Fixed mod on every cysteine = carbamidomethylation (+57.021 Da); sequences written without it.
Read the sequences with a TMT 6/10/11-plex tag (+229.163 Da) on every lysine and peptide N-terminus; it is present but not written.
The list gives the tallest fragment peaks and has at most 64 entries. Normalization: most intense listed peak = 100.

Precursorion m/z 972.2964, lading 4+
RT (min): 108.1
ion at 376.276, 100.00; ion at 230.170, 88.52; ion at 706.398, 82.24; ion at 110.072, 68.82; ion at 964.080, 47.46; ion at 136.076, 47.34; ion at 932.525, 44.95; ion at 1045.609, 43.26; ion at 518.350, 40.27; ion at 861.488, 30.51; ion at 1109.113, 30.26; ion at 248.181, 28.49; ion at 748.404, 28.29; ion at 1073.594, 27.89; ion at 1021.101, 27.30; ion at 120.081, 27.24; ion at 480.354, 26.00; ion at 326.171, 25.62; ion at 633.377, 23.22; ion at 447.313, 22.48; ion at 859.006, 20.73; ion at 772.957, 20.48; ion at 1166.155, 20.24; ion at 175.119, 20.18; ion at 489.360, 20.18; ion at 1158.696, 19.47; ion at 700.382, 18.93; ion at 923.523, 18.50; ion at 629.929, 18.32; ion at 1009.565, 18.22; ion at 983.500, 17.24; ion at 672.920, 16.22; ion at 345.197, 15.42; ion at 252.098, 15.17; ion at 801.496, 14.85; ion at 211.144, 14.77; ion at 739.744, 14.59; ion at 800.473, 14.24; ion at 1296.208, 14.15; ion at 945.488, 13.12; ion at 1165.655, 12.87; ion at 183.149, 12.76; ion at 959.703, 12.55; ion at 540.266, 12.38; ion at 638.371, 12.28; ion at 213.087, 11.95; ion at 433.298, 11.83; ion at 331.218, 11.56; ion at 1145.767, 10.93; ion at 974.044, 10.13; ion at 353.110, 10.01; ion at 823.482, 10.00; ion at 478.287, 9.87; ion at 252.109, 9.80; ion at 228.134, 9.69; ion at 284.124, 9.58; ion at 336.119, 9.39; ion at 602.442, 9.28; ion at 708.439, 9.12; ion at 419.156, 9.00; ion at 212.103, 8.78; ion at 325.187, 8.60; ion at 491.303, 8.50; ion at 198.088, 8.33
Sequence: TFLDPALKAETAETAQALFNHLIALDDAAK (0.99)
Modified residues: only the fixed ones | Precursor mass error: +1.8 ppm | Intensity explained: 64% | Backbone bonds with an ion: 24 of 29 | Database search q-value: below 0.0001 | Source protein: Photosystem II protein PsbQ (Synpcc7942_1678, Q31ML1) | Protein's organism: Synechococcus elongatus | Neutral mass: 3885.156 Da | Order not shown by the fragments: L3-D4, P5-K8, F19-N20
What each peak is:
y(1) 376.276
y(2) 447.313
y(3) 518.350
y(4) 633.377
y(5) 748.404
y(6) 861.488
y(7) 932.525
y(8) 1045.609
y(9) 1158.696
b(1) 331.218
b(2) 478.287
b(4) 706.398
b(8) 2+ 672.920
b(9) 2+ 708.439
b(10) 2+ 772.957
b(11) 2+ 823.482
b(12) 2+ 859.006
b(13) 2+ 923.523
b(14) 2+ 974.044
b(15) 2+ 1009.565
b(16) 2+ 1073.594
b(17) 2+ 1109.113
b(18) 2+ 1165.655
b(20) 2+ 1296.208
internal DP 213.087
internal NH 252.109
internal DPA 284.124
internal LDP 326.171
H immonium 110.072
F immonium 120.081
cleaved tag 230.170
b(18) 2+ iso1 1166.155

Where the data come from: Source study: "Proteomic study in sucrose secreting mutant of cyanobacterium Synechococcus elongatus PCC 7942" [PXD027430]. Sample from Synechococcus elongatus PCC 7942 = FACHB-805. Protein pellets digested with trypsin in ammonium bicarbonate/trifluoroethanol after TCEP/iodoacetamide; C18 StageTip cleanup; TMT labelling, pooled, SepPak cleanup; nanoLC C18 125 min gradient; Q Exactive HF-X, top-10 HCD. Recorded for this sample: strain: PCC 7942. Enzyme used for proteolysis: trypsin.